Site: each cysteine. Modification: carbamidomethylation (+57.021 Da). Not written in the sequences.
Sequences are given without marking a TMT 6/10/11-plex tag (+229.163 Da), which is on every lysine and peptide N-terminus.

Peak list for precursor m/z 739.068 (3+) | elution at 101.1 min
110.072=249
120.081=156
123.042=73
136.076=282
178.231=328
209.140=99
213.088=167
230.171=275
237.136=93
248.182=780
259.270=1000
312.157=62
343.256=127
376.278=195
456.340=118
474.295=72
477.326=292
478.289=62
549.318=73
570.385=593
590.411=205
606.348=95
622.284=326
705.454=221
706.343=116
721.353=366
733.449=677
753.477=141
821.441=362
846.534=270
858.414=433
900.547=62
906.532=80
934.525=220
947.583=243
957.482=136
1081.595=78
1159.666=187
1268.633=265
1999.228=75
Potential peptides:
  LLNYITPDVVHVMMQGR - 99%
Mods: only the fixed ones
Theoretical neutral mass: 2214.1856 Da
Intensity explained: 54%
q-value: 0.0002
Species: Bacillus subtilis
Measured neutral mass: 2214.182 Da
Assignments:
m/z 110.072: H immonium
m/z 136.076: Y immonium
m/z 209.140: internal VH-CO
m/z 213.088: internal PD
m/z 230.171: tag ion
m/z 237.136: internal VH
m/z 312.157: internal PDV
m/z 343.256: b1
m/z 456.340: b2
m/z 570.385: b3
m/z 622.284: y5
m/z 705.454: a4
m/z 721.353: y6
m/z 733.449: b4
m/z 846.534: b5
m/z 858.414: y7
m/z 947.583: b6
m/z 957.482: y8
m/z 1159.666: b8
m/z 1268.633: y11
Probable second peptide in the scan: TFQTNIFSM(+15.99)FYLTK/3 at m/z 739.07, with y1 376.278, y2 477.326, b2 478.289, y3 590.411, b3 606.348, y4 753.477, b5 821.441, y5 900.547, b6 934.525, b7 1081.595

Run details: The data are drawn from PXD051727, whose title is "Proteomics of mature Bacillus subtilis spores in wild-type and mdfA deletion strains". Species of origin: Bacillus subtilis PY79. Experimental condition: strain: PY79; material: mature spores; extract: high pH reversed-phase peptide fraction; fraction: 8. The peptides result from digestion with trypsin. The mass spectrometer was Orbitrap Fusion.